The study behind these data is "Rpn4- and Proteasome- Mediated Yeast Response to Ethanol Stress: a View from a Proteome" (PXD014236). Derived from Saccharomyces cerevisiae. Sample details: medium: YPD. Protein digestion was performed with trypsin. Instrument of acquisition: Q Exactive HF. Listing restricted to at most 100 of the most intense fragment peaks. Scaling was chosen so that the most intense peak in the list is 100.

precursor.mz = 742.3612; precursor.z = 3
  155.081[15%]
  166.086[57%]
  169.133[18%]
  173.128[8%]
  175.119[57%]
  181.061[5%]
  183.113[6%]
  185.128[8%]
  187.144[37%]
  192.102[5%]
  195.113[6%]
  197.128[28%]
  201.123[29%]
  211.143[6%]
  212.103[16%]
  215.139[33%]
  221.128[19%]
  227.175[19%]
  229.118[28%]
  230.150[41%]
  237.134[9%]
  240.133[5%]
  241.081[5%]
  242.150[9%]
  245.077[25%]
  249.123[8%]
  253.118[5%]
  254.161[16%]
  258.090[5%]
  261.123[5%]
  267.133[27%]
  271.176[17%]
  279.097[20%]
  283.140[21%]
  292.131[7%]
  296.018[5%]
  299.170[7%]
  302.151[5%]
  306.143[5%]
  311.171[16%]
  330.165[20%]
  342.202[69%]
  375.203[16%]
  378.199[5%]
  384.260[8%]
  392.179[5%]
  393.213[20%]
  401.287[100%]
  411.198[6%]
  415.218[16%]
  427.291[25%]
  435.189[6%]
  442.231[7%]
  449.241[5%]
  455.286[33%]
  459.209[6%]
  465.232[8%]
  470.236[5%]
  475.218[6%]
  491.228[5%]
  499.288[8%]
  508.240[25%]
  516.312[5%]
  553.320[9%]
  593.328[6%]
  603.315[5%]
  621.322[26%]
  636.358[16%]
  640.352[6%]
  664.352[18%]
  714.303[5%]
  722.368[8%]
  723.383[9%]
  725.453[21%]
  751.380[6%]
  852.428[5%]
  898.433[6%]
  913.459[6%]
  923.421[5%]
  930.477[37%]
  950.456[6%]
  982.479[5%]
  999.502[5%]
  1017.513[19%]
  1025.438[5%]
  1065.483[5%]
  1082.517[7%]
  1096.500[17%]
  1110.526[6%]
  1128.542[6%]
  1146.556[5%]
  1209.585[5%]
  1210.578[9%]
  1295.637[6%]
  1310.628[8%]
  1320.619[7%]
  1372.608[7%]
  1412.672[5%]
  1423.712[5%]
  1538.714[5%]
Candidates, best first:
#1 TKYDITIDEESPRPGQQTF | secure
Monoisotopic mass: 2224.0648 Da
Explained intensity: 29%
Bond coverage: 10 of 18
Precursor neutral mass: 2224.062 Da
Cleavage: one end was not made by the enzyme
Order not fixed by the main ion series: T1-K2, I7-E9, P12-Q17
Assigned peaks: y1 (166.086); y2 (267.133); y8 (930.477); y9 (1017.513); y10 (1146.556); b2 (230.150); b3 (393.213); b4 (508.240); b5 (621.322); b6 (722.368); y2-H2O (249.123); y8-NH3 (913.459); y9-H2O (999.502); y10-H2O (1128.542); y12-H2O (1372.608); b3-H2O (375.203); b5-H2O (603.315); a5 (593.328); int(PGQ) (283.140); int(DIT) (330.165); int(YDI) (392.179); int(PGQQ) (411.198); int(TIDE) (459.209); int(ESPR) (470.236); int(PRPGQQ) (664.352)